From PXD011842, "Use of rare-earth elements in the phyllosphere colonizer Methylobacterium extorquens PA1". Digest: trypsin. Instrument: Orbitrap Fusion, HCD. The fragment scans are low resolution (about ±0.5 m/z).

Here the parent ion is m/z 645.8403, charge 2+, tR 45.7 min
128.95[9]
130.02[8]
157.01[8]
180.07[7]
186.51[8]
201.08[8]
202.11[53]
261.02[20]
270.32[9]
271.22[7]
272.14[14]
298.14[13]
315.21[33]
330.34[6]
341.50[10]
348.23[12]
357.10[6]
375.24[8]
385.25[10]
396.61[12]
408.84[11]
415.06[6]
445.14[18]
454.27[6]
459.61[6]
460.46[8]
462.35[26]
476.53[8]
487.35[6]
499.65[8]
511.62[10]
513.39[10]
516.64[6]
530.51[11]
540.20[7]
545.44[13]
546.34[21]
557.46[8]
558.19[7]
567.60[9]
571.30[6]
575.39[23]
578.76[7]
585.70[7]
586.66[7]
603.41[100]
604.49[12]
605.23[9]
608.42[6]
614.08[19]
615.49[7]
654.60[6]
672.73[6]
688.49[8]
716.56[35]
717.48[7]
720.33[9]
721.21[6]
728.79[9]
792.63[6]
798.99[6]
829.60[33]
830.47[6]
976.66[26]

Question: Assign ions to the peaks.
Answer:
348.23  y4
546.34  y6 +PT
603.41  y7 +G
716.56  y8 +I
829.60  y9 +L
976.66  y10 +M(ox)
545.44  y11++ +I
202.11  b2 +SN
315.21  b3 +I
462.35  b4 +M(ox)
575.39  b5 +L
688.49  b6 +I
330.34  y4-H2O
298.14  b3-NH3
445.14  b4-NH3
557.46  b5-H2O
604.49  y7 13C
830.47  y9 13C

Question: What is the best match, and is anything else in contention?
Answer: {"SNIM(ox)LIGPTGSGK": "99%"}